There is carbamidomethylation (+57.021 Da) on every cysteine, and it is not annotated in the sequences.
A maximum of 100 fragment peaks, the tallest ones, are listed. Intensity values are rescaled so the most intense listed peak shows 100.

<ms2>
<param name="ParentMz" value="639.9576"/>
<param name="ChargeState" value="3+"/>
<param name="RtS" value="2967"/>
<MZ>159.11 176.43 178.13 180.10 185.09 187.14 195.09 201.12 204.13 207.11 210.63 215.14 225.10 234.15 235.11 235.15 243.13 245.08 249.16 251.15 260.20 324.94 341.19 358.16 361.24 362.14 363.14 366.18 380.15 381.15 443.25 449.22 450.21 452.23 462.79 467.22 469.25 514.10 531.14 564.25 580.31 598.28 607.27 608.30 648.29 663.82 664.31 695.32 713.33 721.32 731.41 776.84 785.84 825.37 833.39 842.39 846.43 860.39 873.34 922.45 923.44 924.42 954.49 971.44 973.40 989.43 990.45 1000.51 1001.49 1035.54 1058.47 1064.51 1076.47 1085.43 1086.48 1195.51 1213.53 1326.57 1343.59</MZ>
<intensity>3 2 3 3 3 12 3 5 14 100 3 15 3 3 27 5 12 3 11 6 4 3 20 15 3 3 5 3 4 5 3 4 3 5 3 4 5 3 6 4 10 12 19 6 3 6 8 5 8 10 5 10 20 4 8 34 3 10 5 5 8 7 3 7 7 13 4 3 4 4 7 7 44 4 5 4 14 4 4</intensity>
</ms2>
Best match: AYLEDLHSEFDEQHGK
Estimated confidence: near certain, 99%
Alternatives: none
Formula: C84H120N22O30; Monoisotopic mass: 1916.8541 Da; Mass error: -1.6 ppm; Matched intensity: 62%; Cleavages seen: 13 of 15; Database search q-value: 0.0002; Protein match: Vesicle-trafficking protein SEC22b (SEC22B, O75396); Residues: 86-101; Protein's organism: Homo sapiens; Order not fixed by the main ion series: A1-Y2, G15-K16
Fragment matches: a2+ (207.11) | y9+ (1076.47) | b2+ (235.11) | y13++ (785.84) | y3+ (341.19) | y10++ (607.27) | LE-CO internal (215.14) | LED internal (358.16) | y10+ (1213.53) | y2+ (204.13) | y8+ (989.43) | LE internal (243.13) | y5+ (598.28) | y13-H2O++ (776.84) | y7+ (860.39) | y12++ (721.32) | y14-H2O++ (833.39) | y6+ (713.33) | b9+ (1058.47) | y8-H2O+ (971.44) | LH internal (251.15) | y11++ (663.82) | y4-NH3+ (452.23) | y4+ (469.25) | LHSE internal (467.22) | y10-H2O+ (1195.51) | DLH internal (366.18) | ED internal (245.08) | HG internal (195.09)

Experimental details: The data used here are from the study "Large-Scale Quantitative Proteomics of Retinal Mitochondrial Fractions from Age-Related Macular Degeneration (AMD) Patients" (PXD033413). Sample source (organism): Homo sapiens. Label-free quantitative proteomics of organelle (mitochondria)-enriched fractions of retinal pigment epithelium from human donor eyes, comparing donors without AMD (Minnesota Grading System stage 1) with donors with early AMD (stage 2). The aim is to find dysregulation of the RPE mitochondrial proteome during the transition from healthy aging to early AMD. Conditions of this sample: material: retinal pigment epithelium, organelle-enriched fraction; clinical group: no AMD (Minnesota Grading System stage 1). The sample was digested using trypsin. Instrument for these spectra: Orbitrap Fusion Lumos.